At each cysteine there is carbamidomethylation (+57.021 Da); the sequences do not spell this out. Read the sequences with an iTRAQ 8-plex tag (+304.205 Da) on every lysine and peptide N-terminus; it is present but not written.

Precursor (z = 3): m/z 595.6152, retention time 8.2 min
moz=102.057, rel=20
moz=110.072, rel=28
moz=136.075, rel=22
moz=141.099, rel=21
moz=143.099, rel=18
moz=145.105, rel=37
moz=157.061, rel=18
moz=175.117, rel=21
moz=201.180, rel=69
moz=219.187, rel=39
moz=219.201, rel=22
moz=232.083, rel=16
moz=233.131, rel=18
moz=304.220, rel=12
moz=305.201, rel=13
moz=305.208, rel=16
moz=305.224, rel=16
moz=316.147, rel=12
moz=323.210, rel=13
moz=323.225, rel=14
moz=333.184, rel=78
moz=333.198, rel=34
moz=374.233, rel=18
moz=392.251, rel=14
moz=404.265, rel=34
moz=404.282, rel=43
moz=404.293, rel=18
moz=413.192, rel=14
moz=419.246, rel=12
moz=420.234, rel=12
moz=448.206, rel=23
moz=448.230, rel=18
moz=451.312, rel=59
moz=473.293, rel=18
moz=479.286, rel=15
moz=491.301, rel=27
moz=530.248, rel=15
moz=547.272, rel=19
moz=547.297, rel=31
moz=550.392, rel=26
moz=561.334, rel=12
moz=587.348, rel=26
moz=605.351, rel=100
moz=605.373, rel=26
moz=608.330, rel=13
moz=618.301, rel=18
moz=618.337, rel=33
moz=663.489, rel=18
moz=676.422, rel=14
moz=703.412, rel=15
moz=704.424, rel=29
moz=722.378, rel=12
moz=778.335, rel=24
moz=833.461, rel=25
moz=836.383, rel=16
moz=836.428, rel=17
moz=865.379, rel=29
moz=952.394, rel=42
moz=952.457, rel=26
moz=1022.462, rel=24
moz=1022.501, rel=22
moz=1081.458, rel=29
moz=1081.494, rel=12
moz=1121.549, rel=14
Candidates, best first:
1. VSNVESSCAVDGTR: 99%
Molecular formula: C64[13C]7H121N22[15N]O28S
Matched intensity: 37%
Cleavages seen: 11 of 13
Precursor neutral mass: 1783.824 Da
Stretches of unproven order: C8-A9, G12-T13
Fragment ions:
605.351  b3
333.184  y3
404.282  b1
952.394  y9
865.379  y8
1081.458  y10
704.424  b4
491.301  b2
587.348  b3-18
833.461  b5
778.335  y7
448.206  y4
175.117  y1
547.272  y5
473.293  b2-18
530.248  y5-17
676.422  a4
316.147  int. VES

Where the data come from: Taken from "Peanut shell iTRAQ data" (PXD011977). Taxon: Arachis hypogaea. The peptides come from proteins digested with trypsin. Run on TripleTOF 5600.